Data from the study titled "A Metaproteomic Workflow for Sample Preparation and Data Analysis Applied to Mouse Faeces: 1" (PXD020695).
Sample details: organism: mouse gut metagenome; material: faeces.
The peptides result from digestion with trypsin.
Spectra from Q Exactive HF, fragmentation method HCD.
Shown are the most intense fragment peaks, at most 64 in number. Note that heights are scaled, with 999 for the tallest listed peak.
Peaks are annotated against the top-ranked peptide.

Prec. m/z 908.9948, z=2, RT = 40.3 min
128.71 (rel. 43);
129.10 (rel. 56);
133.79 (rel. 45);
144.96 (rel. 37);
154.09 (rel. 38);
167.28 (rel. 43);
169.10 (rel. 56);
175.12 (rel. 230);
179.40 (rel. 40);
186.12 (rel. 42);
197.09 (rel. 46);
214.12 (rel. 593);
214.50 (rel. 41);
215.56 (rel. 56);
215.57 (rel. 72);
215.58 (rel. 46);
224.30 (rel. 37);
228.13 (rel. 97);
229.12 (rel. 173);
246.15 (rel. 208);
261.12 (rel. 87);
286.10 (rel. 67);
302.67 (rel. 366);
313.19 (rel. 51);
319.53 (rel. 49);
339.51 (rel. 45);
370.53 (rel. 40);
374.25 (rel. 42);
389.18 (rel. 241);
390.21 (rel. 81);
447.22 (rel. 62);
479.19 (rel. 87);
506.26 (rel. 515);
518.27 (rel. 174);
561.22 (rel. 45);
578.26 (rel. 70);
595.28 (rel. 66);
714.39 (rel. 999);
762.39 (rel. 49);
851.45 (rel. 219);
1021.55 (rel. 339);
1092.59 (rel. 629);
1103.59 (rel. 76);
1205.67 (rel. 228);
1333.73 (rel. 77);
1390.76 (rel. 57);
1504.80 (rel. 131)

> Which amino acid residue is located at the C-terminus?
R (arginine).

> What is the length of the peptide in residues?
20 residues long.

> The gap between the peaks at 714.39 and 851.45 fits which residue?
The gap amounts to 137.06; the matching residue is histidine (H) at residue mass 137.06.

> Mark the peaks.
714.39 y8, 1092.59 y12, 214.12 b2, 1021.55 y11, 175.12 y1, 1205.67 y13, 851.45 y9, 518.27 y6, 1504.80 y17, 228.13 internal-VGA, 390.21 y4, 1333.73 y15, 1103.59 b12, 595.28 b7-NH3, 1390.76 y16, 313.19 b3, 197.09 b2-NH3, 186.12 a2

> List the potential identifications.
VNVNGGAIALGHPVGASGAR - 0.99

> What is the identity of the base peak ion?
Peak m/z 714.39 -> y8: the last 8 residues (PVGASGAR), charge 1+.

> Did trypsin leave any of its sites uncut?
Missed cleavages: none.

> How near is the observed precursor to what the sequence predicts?
m/z calculated: 908.9925. Resulting error: +2.6 ppm.

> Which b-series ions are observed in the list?
b2, b3 and b12.